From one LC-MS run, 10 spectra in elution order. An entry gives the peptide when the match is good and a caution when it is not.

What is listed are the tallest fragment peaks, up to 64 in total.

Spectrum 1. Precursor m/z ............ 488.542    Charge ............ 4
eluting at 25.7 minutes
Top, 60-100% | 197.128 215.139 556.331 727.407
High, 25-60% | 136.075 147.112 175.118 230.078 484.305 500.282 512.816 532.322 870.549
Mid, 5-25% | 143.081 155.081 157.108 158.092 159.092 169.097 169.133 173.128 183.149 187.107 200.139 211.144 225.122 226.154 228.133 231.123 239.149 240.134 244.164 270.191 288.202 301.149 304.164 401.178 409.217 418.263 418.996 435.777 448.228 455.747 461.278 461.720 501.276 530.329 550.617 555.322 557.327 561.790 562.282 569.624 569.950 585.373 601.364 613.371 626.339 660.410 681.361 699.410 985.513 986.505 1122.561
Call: LRETLNISGPPLKAGKTR
Conf.: confident
Also possible: -
Monoisotopic mass: 1950.1374 Da | Bonds covered: 12 of 17 | Observed mass: 1950.139 Da
Peaks accounted for: 155.081 (int(GP)), 157.108 (y1-H2O), 158.092 (y1-NH3), 175.118 (y1), 183.149 (int(PL-CO)), 197.128 (int(TL-H2O)), 200.139 (int(KA)), 211.144 (int(PL)), 215.139 (int(TL)), 228.133 (int(LN)), 270.191 (b2), 435.777 (y8++), 455.747 (b8-NH3++), 461.278 (y4), 484.305 (y9++), 500.282 (b4), 512.816 (y10++), 532.322 (y5), 556.331 (y11++), 585.373 (a5), 613.371 (b5), 660.410 (y6), 699.410 (a6), 727.407 (b6), 870.549 (y8)

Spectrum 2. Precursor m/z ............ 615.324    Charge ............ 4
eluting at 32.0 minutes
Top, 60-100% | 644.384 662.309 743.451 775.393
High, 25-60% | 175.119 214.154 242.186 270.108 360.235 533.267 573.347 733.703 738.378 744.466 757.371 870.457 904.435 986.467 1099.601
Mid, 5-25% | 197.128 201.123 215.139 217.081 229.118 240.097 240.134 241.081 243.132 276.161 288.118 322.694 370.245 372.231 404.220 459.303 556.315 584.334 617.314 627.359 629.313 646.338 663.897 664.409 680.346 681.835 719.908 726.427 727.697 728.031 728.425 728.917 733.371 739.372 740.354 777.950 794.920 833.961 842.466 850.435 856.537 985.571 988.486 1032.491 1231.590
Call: LKQIEEQ(deam)TKKAQQELEEQTR
Conf.: probable
Also possible: -
Monoisotopic mass: 2457.2711 Da | Bonds covered: 13 of 19 | Observed mass: 2457.267 Da
Peaks accounted for: 175.119 (y1), 242.186 (b2), 370.245 (b3), 404.220 (y3), 533.267 (y4), 662.309 (y5), 680.346 (y11++), 775.393 (y6), 794.920 (y13++), 850.435 (y14-H2O++), 870.457 (b7), 904.435 (y7), 988.486 (y16++), 1032.491 (y8), 1099.601 (b9), 1231.590 (y10)
Probably co-isolated: ASEVEVKNEIVANVGKR, 3+, precursor 614.67. Ions: 288.118 (b3), 360.235 (y3), 459.303 (y4), 573.347 (y5), 644.384 (y6), 743.451 (y7), 856.537 (y8), 985.571 (y9)

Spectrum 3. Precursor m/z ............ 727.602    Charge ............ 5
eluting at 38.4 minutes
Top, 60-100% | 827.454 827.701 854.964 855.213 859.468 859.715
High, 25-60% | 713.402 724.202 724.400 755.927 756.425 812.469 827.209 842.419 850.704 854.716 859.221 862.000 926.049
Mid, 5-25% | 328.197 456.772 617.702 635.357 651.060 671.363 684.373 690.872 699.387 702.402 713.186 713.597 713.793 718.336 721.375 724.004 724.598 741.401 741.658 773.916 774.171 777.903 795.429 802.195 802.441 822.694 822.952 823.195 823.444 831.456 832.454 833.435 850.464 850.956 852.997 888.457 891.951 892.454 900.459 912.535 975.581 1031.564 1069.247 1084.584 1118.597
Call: AKQTLENERGELANEVKVLLQGKGDSEHKRKK picked at isotope +1
Conf.: probable
Also possible: -
Monoisotopic mass: 3631.9758 Da | Bonds covered: 12 of 31 | Observed mass: 3632.974 Da (M+1 peak)
Peaks accounted for: 328.197 (b3), 456.772 (y7++), 617.702 (y16+++), 635.357 (y11++), 671.363 (b6), 690.872 (y12-NH3++), 699.387 (y12++), 724.004 (parent-NH3^5), 724.202 (parent-NH3^5 iso1), 724.400 (parent-NH3^5 iso2), 724.598 (parent-NH3^5 iso3), 755.927 (y13++), 756.425 (y13++ iso1), 777.903 (b14++), 812.469 (y14++), 842.419 (b15++), 850.464 (b23+++), 852.997 (y15-H2O++), 862.000 (y15++), 891.951 (b16++), 892.454 (b16++ iso1), 912.535 (y7), 926.049 (y16++), 975.581 (y17++), 1084.584 (y9)

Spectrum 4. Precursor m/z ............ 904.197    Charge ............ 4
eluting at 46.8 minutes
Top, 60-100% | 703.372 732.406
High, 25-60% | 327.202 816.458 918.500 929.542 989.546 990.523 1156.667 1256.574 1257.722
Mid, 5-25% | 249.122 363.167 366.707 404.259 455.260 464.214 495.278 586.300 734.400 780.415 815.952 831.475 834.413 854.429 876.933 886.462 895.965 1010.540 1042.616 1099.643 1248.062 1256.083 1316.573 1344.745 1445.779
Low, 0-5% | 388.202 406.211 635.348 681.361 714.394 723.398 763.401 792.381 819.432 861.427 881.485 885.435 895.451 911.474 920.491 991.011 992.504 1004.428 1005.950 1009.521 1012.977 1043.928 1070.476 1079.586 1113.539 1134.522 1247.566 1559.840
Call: INVVNNHQAKQN(deam)LYDLDEDDDGIASVPTKQMK
Conf.: unlikely
Also possible: INVVNNHQAKQNLYDLDEDDDGIASVPTKQMK picked at isotope +1, unlikely; INVVNNHQAKQ(deam)NLYDLDEDDDGIASVPTKQMK, unlikely; INVVNN(deam)HQAKQNLYDLDEDDDGIASVPTKQMK, unlikely
Observed mass: 3612.759 Da
Peaks accounted for, assuming the first: 327.202 (b3), 366.707 (y6++), 388.202 (y3-H2O), 406.211 (y3), 455.260 (int(PTKQ)), 495.278 (y9++), 586.300 (int(PTKQM)), 635.348 (y5), 681.361 (b12++), 714.394 (y6-H2O), 732.406 (y6), 819.432 (b14++), 831.475 (y7), 876.933 (b15++), 918.500 (y8), 989.546 (y9), 990.523 (b9), 991.011 (b17++), 1070.476 (y19++), 1247.566 (b22-H2O++), 1248.062 (b22-NH3++), 1256.574 (b22++)

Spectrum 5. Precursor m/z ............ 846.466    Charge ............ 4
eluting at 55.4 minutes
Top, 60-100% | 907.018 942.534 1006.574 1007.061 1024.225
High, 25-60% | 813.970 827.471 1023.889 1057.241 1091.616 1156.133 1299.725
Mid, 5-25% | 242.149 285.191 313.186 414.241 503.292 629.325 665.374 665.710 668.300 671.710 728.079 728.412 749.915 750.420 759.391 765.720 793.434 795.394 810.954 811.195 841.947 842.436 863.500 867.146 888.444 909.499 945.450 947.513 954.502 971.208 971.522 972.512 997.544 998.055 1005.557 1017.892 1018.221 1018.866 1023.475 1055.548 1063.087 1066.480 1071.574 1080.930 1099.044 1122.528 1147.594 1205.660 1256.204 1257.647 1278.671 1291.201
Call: AAAVGTANKSTVEGIQASVKTARELTPQVVSAAR picked at isotope +1
Conf.: probable
Also possible: -
Monoisotopic mass: 3380.8376 Da | Bonds covered: 18 of 33 | Observed mass: 3381.835 Da (M+1 peak)
Peaks accounted for: 242.149 (int(IQ)), 285.191 (a4), 313.186 (b4), 414.241 (y8++), 503.292 (y5), 629.325 (b14++), 728.079 (y21+++), 728.412 (y21+++ iso1), 749.915 (y14++), 750.420 (y14++ iso1), 813.970 (y15++), 827.471 (y8), 841.947 (parent-NH3++++), 863.500 (y16++), 907.018 (y17++), 909.499 (y26+++), 942.534 (y18++), 947.513 (y27+++), 954.502 (b11-H2O), 971.208 (y28+++), 972.512 (b11), 997.544 (y19-H2O++), 998.055 (y19-NH3++), 1006.574 (y19++), 1023.889 (y30+++), 1024.225 (y30+++ iso1), 1063.087 (y20++), 1071.574 (b12), 1091.616 (y21++), 1156.133 (y22++), 1205.660 (y23++), 1256.204 (y24++), 1257.647 (b14), 1291.201 (y25-NH3++), 1299.725 (y25++)

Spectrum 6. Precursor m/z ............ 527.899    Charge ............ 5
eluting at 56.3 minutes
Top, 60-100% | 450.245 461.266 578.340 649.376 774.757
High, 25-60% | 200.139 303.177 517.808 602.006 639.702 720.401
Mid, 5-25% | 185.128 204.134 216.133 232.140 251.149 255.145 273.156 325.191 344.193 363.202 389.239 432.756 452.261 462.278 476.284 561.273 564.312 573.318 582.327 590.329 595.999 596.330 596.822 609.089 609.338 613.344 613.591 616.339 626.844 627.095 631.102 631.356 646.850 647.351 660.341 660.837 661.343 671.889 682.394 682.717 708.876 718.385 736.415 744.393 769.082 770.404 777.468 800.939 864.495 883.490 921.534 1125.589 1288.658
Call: LAKYNQLLRIEEELGSKAKFAGR picked at isotope +1
Conf.: probable
Also possible: -
Monoisotopic mass: 2633.4653 Da | Bonds covered: 18 of 22 | Observed mass: 2634.459 Da (M+1 peak)
Peaks accounted for: 185.128 (b2), 200.139 (int(AK)), 216.133 (int(SK)), 232.140 (y2), 255.145 (int(GSK-H2O)), 273.156 (int(GSK)), 303.177 (y3), 325.191 (y6++), 344.193 (int(GSKA)), 363.202 (int(AKY)), 389.239 (y7++), 432.756 (y8++), 450.245 (y4), 452.261 (y9-H2O++), 461.266 (y9++), 476.284 (b4), 517.808 (y10++), 564.312 (y15+++), 573.318 (y11-H2O++), 578.340 (y5), 582.327 (y11++), 590.329 (b5), 602.006 (y16+++), 639.702 (y17+++), 646.850 (y12++), 647.351 (y12++ iso1), 649.376 (y6), 671.889 (b11++), 718.385 (b6), 720.401 (y19+++), 736.415 (b12++), 774.757 (y20+++), 777.468 (y7), 800.939 (b13++), 864.495 (y8)

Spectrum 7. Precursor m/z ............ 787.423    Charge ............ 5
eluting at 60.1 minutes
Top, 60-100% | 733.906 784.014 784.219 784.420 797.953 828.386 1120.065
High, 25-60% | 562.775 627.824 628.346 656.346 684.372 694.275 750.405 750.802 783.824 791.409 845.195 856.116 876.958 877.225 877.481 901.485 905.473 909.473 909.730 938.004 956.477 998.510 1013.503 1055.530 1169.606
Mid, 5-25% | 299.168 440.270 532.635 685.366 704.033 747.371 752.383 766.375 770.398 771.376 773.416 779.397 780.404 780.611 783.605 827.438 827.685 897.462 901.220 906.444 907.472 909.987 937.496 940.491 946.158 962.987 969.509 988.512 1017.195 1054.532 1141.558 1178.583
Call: ANLEKAKQTLENERGELANEVKVLLQGKGDSEHKR picked at isotope +1
Conf.: probable
Also possible: -
Monoisotopic mass: 3931.0875 Da | Bonds covered: 18 of 34 | Observed mass: 3932.079 Da (M+1 peak)
Peaks accounted for: 299.168 (b3), 440.270 (y3), 562.775 (y10-NH3++), 627.824 (y11++), 656.346 (y5), 684.372 (y12++), 704.033 (b19+++), 733.906 (y13++), 771.376 (y6), 783.605 (parent-H2O^5), 783.824 (parent-NH3^5), 797.953 (y14++), 828.386 (y7), 897.462 (b16-H2O++), 906.444 (b16++), 956.477 (y8), 962.987 (b17++), 998.510 (b18++), 1013.503 (y9), 1017.195 (y27+++), 1055.530 (b19++), 1120.065 (b20++), 1141.558 (y10), 1169.606 (b21++)

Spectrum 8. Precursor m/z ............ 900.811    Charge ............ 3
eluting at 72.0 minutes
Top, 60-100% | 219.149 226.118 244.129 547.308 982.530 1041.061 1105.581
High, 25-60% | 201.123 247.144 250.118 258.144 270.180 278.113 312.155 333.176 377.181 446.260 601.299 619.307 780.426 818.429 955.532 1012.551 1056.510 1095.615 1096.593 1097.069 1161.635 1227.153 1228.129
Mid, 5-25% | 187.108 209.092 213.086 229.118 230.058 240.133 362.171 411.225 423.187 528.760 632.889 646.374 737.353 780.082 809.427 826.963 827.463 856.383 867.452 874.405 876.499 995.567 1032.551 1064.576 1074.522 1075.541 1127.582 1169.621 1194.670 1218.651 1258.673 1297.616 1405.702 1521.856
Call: VFDKEGNGTVMGAEIRHVLVTLGEK picked at isotope +1
Conf.: probable
Also possible: -
Monoisotopic mass: 2698.4112 Da | Bonds covered: 14 of 24 | Observed mass: 2699.411 Da (M+1 peak)
Peaks accounted for: 201.123 (int(TV)), 219.149 (a2), 244.129 (int(DK)), 247.144 (b2), 258.144 (y2-H2O), 333.176 (y3), 362.171 (b3), 446.260 (y4), 547.308 (y5), 601.299 (b5-H2O), 619.307 (b5), 632.889 (y11++), 646.374 (y6), 818.429 (y23+++), 826.963 (y15++), 827.463 (y15++ iso1), 867.452 (y24+++), 876.499 (y16++), 955.532 (y18++), 1012.551 (y19++), 1032.551 (y20-NH3++), 1041.061 (y20++), 1097.069 (y21-NH3++), 1105.581 (y21++), 1127.582 (b21++), 1169.621 (y22++), 1227.153 (y23++)

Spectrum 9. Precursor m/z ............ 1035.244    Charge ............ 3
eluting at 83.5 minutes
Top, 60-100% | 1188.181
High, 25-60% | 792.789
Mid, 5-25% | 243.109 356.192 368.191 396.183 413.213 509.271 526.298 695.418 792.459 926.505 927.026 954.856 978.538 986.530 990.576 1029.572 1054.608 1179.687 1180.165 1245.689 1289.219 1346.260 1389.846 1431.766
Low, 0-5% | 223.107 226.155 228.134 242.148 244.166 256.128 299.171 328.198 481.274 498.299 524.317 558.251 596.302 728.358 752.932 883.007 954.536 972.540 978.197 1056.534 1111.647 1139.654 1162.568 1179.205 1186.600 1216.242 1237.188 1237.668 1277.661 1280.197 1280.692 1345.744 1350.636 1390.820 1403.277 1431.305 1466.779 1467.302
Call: AVAGNISDPGLQKSFLDSGYRILGAVAKVR picked at isotope +1
Conf.: probable
Also possible: -
Monoisotopic mass: 3101.6986 Da | Bonds covered: 13 of 29 | Observed mass: 3102.710 Da (M+1 peak)
Peaks accounted for: 228.134 (int(NI)), 242.148 (b3), 243.109 (int(AGN)), 299.171 (b4), 356.192 (int(AGNI)), 396.183 (b5-NH3), 413.213 (b5), 498.299 (a6), 509.271 (b6-NH3), 524.317 (int(PGLQK)), 526.298 (b6), 596.302 (b7-NH3), 695.418 (y13++), 728.358 (b8), 752.932 (y14++), 883.007 (y16++), 978.197 (y28+++), 978.538 (y28+++ iso1), 990.576 (y18++), 1054.608 (y19++), 1139.654 (y21++), 1179.687 (y22-NH3++), 1188.181 (y22++), 1237.188 (y23-NH3++), 1245.689 (y23++), 1280.197 (y24-H2O++), 1280.692 (y24-NH3++), 1289.219 (y24++), 1345.744 (y25++), 1389.846 (y13), 1431.305 (y27++), 1466.779 (y28++)

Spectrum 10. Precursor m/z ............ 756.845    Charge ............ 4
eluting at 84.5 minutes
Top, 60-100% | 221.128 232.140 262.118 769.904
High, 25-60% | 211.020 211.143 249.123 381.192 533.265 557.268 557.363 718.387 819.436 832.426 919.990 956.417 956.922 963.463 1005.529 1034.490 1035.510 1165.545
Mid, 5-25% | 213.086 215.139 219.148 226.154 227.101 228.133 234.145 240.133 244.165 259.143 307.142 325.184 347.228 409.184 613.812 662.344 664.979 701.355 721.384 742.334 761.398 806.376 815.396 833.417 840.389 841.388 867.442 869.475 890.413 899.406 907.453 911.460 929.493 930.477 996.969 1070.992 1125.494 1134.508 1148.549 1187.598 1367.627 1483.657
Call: GFGFVTFENIDDAKDAMMAMNGKSVDGR picked at isotope +1
Conf.: probable
Also possible: GFGFVTFEN(deam)IDDAKDAMMAMNGKSVDGR, unlikely
The extra dalton could be deamidation or an isotope peak.
Monoisotopic mass: 3022.3623 Da | Bonds covered: 15 of 27 | Observed mass: 3023.351 Da (M+1 peak)
Peaks accounted for, assuming the first: 221.128 (y6+++), 228.133 (int(NI)), 232.140 (y2), 240.133 (y7+++), 249.123 (int(TF)), 262.118 (b3), 381.192 (a4), 409.184 (b4), 533.265 (y5), 701.355 (y7-NH3), 718.387 (y7), 815.396 (y8-NH3), 832.426 (y8), 841.388 (y16++), 956.417 (y18++), 956.922 (y18++ iso1), 963.463 (y9), 1034.490 (y10), 1125.494 (y21-H2O++), 1134.508 (y21++), 1165.545 (y11), 1367.627 (y13), 1483.657 (y27++)

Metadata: This one is from Homo sapiens. Proteomic study of a single rheumatoid arthritis patient with inadequate response to DMARDs, sampled before and after 4 months of IL6 receptor inhibition with tocilizumab. Five leukocyte populations (CD14, CD4, CD8, CD19, CD56) were isolated by positive enrichment and profiled, with three replicate runs per population and time point. Sample details: clinical group: rheumatoid arthritis; material: CD14+ monocytes; method: LC-MS/MS Q Exactive. Digestion was done with trypsin. Fragmented by HCD.